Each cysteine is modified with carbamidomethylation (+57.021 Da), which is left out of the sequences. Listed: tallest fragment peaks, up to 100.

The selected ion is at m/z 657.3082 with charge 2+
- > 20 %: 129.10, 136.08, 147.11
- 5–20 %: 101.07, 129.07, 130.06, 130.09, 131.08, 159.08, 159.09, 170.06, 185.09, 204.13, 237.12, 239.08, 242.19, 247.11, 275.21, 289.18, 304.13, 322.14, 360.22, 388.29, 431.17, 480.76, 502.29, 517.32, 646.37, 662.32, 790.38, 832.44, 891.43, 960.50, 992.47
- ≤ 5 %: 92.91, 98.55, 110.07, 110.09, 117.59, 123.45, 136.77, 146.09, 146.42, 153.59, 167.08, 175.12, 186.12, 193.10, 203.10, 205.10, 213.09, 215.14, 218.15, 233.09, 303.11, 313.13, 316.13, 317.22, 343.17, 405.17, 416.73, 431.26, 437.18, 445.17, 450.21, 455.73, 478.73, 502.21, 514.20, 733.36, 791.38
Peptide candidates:
#1 TGYTTGACAAAAAK: 99%
PTMs: only the fixed ones
Formula: C54H88N16O20S
Matched intensity: 62%
Measured neutral mass: 1312.602 Da
Assigned peaks:
mz,ion
101.07,GA-CO internal
129.07,GA internal
129.10,y1-H2O
130.09,y1-NH3
131.08,a2
136.08,imm(Y)
147.11,y1
159.08,b2
185.09,TT-H2O internal
203.10,TT internal
218.15,y2
289.18,y3
303.11,ACA internal
304.13,b3-H2O
322.14,b3
360.22,y4
405.17,b4-H2O
431.26,y5
502.29,y6
662.32,y7
733.36,y8
790.38,y9
891.43,y10
992.47,y11

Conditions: The sample was taken from Nitrospira moscoviensis. Conditions of this sample: run type: fraction series; strain: M-1; genome: NZ_CP011801.1; material: cells; medium: NOB mineral salts medium with nitrite; setting: membrane bioreactor, steady state; extract: soluble protein fraction, high pH reversed-phase fractionated; fraction: high pH fraction 3. Protease for the digest: trypsin. The instrument in this experiment was Q Exactive.